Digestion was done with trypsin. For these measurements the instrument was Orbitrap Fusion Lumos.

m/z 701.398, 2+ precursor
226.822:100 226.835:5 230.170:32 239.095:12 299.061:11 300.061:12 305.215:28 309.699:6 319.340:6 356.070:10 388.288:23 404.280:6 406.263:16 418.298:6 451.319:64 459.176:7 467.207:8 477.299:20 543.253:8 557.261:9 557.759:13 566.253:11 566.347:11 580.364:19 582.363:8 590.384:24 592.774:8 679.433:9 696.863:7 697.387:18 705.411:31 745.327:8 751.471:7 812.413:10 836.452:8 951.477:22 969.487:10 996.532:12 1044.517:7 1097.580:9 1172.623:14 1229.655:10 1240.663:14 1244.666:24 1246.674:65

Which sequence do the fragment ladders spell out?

Precursor (2+) at m/z 701.398: neutral mass 1400.781 Da.

y-ion series, C-terminus onward, starting at 19.018 (water plus a proton):
y1 451.319: +432.301 = K(+304.21)
y2 566.347: +115.028 = D
y3 697.387: +131.040 = M
y4 812.413: +115.026 = D
y6 996.532: +184.119 = perhaps A + L/I (order unknown)
How far from the last y ion to MH+? 405.26 = T with the terminal +304.21

b series | from N-terminus | start H+ (1.007):
b1 406.263: +405.256 = T with the terminal +304.21
b2 477.299: +71.036 = A
b3 590.384: +113.085 = L/I
b4 705.411: +115.027 = D
b5 836.452: +131.041 = M
b6 951.477: +115.025 = D
From the end of the b ladder to the whole peptide (MH+, less water): 432.30 = K(+304.21)

The matched peptide reads [TMTpro]-TAIDMDK[TMTpro] and has a calculated mass of 1400.783 Da. Telling L from I takes more than these masses.

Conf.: 0.99
Peaks accounted for: 305.22 is intact tag, 406.26 is b1, 451.32 is y1, 477.30 is b2, 566.35 is y2, 590.38 is b3, 697.39 is y3, 705.41 is b4, 812.41 is y4, 836.45 is b5, 951.48 is b6, 996.53 is y6